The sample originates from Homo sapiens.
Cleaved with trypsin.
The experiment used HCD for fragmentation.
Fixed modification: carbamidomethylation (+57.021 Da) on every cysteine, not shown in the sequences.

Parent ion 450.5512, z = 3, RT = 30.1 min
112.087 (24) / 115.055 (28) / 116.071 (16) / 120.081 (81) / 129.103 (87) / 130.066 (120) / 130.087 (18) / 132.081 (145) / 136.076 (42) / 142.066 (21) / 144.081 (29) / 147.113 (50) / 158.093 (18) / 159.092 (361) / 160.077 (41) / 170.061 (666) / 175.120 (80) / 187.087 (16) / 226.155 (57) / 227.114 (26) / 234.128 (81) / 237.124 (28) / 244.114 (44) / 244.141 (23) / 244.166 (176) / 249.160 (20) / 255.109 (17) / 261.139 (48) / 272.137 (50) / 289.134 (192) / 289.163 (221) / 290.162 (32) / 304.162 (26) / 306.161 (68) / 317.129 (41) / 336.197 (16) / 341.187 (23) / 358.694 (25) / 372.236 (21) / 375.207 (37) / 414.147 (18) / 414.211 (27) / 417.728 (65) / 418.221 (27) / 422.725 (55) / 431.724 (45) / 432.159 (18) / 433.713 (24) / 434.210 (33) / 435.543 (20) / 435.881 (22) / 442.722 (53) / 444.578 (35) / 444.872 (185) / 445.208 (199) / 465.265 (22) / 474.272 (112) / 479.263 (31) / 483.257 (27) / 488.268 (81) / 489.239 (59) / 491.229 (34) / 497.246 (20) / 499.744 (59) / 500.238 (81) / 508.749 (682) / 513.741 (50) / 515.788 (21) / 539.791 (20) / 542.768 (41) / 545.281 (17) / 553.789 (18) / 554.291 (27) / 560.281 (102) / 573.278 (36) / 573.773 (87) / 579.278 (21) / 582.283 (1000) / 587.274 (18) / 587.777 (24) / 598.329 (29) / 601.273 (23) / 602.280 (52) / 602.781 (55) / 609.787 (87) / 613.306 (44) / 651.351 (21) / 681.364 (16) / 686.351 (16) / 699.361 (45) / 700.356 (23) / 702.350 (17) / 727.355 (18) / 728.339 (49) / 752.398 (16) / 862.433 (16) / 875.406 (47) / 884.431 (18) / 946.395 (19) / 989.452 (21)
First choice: WFDGQRAAENR [almost certain]
PTMs: none | Molecular formula: C58H84N20O18 | Calculated monoisotopic mass: 1348.6272 Da | Cleavages seen: 8 of 10 | Taxon: Homo sapiens | Residues whose order the peaks leave open: D3-G4, A8-E9
Interpreted peaks: 175.120 y1; 289.163 y2; 489.239 y4; 560.281 y5; 358.694 y6 2+; 422.725 y7 2+; 508.749 y9 2+; 582.283 y10 2+; 158.093 y1-NH3; 272.137 y2-NH3; 699.361 y6-NH3; 414.211 y7-NH3 2+; 884.431 y8-NH3; 442.722 y8-NH3 2+; 499.744 y9-H2O 2+; 500.238 y9-NH3 2+; 573.278 y10-H2O 2+; 573.773 y10-NH3 2+; 306.161 a2; 444.872 p-NH3 3+; 112.087 Imm-R-NH3; 120.081 Imm-F; 159.092 Imm-W; 445.208 p-NH3 3+ isotope